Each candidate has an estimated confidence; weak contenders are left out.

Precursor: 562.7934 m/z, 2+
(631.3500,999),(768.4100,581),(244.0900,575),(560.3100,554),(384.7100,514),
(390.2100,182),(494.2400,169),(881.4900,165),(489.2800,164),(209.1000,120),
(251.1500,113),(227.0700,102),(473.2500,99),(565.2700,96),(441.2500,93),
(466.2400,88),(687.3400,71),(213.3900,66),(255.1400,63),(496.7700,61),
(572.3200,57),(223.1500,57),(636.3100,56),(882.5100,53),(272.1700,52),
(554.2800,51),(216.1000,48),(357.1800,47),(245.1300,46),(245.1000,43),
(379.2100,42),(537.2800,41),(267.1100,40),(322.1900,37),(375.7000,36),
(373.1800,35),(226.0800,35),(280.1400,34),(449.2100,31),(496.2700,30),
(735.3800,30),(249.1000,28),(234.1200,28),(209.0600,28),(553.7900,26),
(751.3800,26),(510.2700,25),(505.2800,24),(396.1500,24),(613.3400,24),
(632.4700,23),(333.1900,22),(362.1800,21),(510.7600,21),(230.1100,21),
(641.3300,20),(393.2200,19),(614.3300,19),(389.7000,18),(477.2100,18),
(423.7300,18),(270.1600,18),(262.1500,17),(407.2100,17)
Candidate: DQLHAAVGASR
Assignment confidence: 99%
Modifications: none
Error: -1.0 ppm
Intensity explained: 82%
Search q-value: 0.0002
Protein: Electron transfer flavoprotein subunit alpha, mitochondrial (Etfa, P13803)
Protein positions: 239-249
Organism: Rattus norvegicus
Measured neutral mass: 1123.572 Da
Order taken from the database: S10-R11
Peak labels: y2 (262.1500) | y3 (333.1900) | y4 (390.2100) | y5 (489.2800) | y6 (560.3100) | y7 (631.3500) | y8 (768.4100) | y8 2+ (384.7100) | y9 (881.4900) | y9 2+ (441.2500) | y10 2+ (505.2800) | b2 (244.0900) | b3 (357.1800) | b4 (494.2400) | b5 (565.2700) | b6 (636.3100) | b7 (735.3800) | y4-NH3 (373.1800) | y7-H2O (613.3400) | y7-NH3 (614.3300) | y8-NH3 (751.3800) | y8-H2O 2+ (375.7000) | y10-H2O 2+ (496.2700) | y10-NH3 2+ (496.7700) | b2-H2O (226.0800) | b2-NH3 (227.0700) | b4-NH3 (477.2100) | a2 (216.1000) | a4 (466.2400) | a5 (537.2800) | p-H2O 2+ (553.7900) | p-NH3 2+ (554.2800) | internal LH (251.1500) | internal HAA (280.1400) | internal QLH (379.2100)

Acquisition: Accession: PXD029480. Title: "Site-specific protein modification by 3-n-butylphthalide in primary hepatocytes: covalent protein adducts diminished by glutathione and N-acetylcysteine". Source organism: Rattus norvegicus. The protease here was trypsin. The spectra were recorded on Q Exactive HF-X.